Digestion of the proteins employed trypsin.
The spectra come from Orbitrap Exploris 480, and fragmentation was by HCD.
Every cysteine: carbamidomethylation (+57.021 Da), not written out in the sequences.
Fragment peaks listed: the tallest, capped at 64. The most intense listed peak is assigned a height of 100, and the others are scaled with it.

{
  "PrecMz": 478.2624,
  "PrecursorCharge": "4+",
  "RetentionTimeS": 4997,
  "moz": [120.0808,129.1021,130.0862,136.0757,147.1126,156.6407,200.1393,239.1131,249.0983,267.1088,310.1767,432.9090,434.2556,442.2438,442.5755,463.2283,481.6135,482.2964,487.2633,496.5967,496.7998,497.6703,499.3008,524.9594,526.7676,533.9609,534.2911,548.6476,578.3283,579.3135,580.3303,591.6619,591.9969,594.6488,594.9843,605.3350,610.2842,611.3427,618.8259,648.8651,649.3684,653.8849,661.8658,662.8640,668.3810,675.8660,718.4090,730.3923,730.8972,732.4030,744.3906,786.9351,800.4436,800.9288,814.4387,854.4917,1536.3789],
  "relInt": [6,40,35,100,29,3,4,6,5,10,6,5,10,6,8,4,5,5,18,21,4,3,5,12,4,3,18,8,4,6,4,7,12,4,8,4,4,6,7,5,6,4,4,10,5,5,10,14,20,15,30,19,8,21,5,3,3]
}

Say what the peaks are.
imm F (120.0808), y1-H2O (129.1021), y1-NH3 (130.0862), imm Y (136.0757), y1 (147.1126), a2 (239.1131), b2-H2O (249.0983), b2 (267.1088), y2 (310.1767), y10^3 (434.2556), b11^3 (442.2438), b11^3 13C (442.5755), b4-H2O (463.2283), b12^3 (496.5967), y8^2 (499.3008), b8-NH3^2 (526.7676), b13^3 (534.2911), y13^3 (548.6476), y14^3 (591.6619), y14^3 13C (591.9969), b5 (610.2842), b10-NH3^2 (618.8259), b11^2 (662.8640), b12^2 (744.3906), b13^2 (800.9288)

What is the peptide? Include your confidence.
HELTEFRRIAAYLYK
Confidence in the match: 0.99

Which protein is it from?
Clathrin heavy chain (LOC113493842, A0A7E5VH70), residues 1509 to 1523.

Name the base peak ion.
The peak at m/z 136.0757 is imm Y: the immonium ion of tyrosine.

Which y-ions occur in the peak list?
y1, y2, y8, y10, y13 and y14.